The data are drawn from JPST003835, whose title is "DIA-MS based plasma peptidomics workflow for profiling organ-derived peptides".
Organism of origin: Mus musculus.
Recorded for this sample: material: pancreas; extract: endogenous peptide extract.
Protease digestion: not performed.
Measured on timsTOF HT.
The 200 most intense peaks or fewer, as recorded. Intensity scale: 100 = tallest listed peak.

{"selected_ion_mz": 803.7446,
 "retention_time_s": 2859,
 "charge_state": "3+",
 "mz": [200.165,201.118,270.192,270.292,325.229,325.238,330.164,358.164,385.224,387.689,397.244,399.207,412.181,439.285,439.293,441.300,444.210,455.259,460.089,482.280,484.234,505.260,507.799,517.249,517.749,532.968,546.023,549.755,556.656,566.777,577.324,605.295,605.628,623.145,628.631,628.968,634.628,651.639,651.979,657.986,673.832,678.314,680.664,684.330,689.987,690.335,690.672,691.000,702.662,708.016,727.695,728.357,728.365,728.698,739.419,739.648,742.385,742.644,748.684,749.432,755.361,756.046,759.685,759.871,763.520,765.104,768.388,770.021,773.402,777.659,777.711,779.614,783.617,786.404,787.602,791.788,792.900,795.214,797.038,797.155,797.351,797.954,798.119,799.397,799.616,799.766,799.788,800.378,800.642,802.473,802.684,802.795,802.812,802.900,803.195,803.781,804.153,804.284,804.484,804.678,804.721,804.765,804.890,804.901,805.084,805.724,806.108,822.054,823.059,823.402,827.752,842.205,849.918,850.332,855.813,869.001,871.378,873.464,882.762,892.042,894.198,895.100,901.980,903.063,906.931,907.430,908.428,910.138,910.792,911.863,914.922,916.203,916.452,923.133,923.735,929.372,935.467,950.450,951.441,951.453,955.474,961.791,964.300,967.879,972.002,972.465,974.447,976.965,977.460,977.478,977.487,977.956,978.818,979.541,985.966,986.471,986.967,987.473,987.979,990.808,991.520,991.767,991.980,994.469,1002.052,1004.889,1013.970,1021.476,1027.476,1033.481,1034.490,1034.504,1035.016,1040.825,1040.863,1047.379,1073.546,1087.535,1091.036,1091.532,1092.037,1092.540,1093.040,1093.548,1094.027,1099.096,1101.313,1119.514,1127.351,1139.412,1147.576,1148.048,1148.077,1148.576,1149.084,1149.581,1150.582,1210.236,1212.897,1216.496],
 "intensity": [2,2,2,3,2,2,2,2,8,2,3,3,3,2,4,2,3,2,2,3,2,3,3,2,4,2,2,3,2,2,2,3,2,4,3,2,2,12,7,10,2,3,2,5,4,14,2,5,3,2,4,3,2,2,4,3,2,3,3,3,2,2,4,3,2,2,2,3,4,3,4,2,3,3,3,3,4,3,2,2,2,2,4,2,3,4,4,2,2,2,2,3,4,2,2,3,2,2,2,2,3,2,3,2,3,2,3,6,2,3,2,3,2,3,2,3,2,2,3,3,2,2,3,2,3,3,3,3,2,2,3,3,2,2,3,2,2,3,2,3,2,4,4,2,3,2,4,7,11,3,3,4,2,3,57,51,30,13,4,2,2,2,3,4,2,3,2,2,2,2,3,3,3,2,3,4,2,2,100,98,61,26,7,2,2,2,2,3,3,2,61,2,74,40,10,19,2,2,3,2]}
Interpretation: RLDPSDAMFVDVIHTDSAPIIP
Assignment confidence: 0.90
Theoretical neutral mass: 2408.2046 Da
Precursor error: +3.1 ppm
Protein: Pancreatic lipase-related protein 2 (Pnliprp2, P17892)
Residues: 222-243
Measured neutral mass: 2408.212 Da
Interpreted peaks:
m/z 1091.036: b20++
m/z 1091.532: b20++ M+1
m/z 1148.077: b21++ M+1
m/z 1092.037: b20++ M+2
m/z 1147.576: b21++
m/z 985.966: b18++
m/z 986.471: b18++ M+1
m/z 1148.576: b21++ M+2
m/z 986.967: b18++ M+2
m/z 1092.540: b20++ M+3
m/z 987.473: b18++ M+3
m/z 977.460: b18-NH3++
m/z 1149.084: b21++ M+3
m/z 385.224: b3
m/z 976.965: b18-H2O++
m/z 684.330: b6
m/z 439.293: y4
m/z 977.956: b18-NH3++ M+1
m/z 950.450: b17++
m/z 1034.490: b19++
m/z 906.931: b16++
m/z 907.430: b16++ M+1
m/z 270.192: b2
m/z 517.249: b9++
m/z 566.777: b10++
m/z 955.474: y18-H2O++
m/z 755.361: b7
m/z 1033.481: b9
m/z 673.832: b12++